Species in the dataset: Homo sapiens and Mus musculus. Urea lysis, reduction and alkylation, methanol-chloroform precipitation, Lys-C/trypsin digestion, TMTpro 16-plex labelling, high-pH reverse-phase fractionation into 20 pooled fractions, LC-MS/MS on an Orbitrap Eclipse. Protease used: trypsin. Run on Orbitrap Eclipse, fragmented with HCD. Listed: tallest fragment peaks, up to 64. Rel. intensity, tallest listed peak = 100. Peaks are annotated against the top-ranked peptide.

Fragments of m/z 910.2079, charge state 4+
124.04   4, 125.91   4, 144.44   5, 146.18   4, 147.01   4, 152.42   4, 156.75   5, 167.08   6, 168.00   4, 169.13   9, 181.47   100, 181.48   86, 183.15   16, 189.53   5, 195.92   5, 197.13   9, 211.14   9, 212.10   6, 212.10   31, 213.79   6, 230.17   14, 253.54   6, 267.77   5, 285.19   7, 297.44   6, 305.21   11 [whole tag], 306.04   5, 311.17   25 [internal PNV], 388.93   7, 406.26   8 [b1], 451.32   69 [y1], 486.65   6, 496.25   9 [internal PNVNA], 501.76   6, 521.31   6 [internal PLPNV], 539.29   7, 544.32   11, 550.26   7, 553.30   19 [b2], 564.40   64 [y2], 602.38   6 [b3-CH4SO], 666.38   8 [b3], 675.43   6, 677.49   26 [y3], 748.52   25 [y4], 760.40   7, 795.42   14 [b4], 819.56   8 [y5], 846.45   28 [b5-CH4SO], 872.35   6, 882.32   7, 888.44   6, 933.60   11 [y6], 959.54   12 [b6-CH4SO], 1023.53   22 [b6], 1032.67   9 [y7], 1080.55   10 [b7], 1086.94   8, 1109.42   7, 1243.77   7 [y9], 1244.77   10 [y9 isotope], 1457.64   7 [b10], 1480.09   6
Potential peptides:
1) (tmtpro)-TM(ox)LEDLGM(ox)DDEGDDDPVPLPNVNAAILK(tmtpro), probability 99%
PTMs: a TMTpro tag on the N-terminus, oxidation on M2, oxidation on M8 and a TMTpro tag on K28 | Matched intensity: 47% | Observed mass: 3636.802 Da | Stretches of unproven order: D5-L6, M8-D10, E11-L19, P20-N21